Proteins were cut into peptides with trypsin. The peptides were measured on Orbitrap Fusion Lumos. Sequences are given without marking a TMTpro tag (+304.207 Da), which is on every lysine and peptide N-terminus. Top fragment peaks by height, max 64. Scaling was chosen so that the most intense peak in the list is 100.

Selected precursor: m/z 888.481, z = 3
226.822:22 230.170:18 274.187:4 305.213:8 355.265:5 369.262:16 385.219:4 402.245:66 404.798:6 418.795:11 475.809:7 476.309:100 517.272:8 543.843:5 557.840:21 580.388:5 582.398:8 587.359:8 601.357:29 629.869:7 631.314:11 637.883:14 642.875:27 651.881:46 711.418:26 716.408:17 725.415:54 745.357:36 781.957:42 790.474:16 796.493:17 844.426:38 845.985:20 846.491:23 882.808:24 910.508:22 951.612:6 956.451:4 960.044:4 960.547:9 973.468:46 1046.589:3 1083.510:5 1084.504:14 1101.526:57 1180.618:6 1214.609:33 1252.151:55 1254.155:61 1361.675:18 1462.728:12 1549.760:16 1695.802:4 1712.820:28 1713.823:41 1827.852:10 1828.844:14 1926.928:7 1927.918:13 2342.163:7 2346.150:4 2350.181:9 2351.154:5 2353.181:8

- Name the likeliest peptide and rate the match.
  {"KVDYSTFLQEVNNDQVR": 0.99}

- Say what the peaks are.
    274.187 y2
  305.213 tag ion
  369.262 b1^2
  385.219 y3-NH3
  402.245 y3
  418.795 b2^2
  476.309 b3^2
  517.272 y4
  557.840 b4^2
  601.357 b5^2
  631.314 y5
  642.875 b6-H2O^2
  651.881 b6^2
  716.408 b7-H2O^2
  725.415 b7^2
  745.357 y6
  781.957 b8^2
  844.426 y7
  845.985 b9^2
  846.491 b9^2+i
  882.808 precursor-NH3^3
  910.508 b10^2
  951.612 b3
  956.451 y8-NH3
  960.044 b11^2
  960.547 b11^2+i
  973.468 y8
  1083.510 y9-H2O
  1084.504 y9-NH3
  1101.526 y9
  1214.609 y10
  1361.675 y11
  1462.728 y12
  1549.760 y13
  1695.802 y14-NH3
  1712.820 y14
  1713.823 y14+i
  1827.852 y15
  1828.844 y15+i
  1926.928 y16
  1927.918 y16+i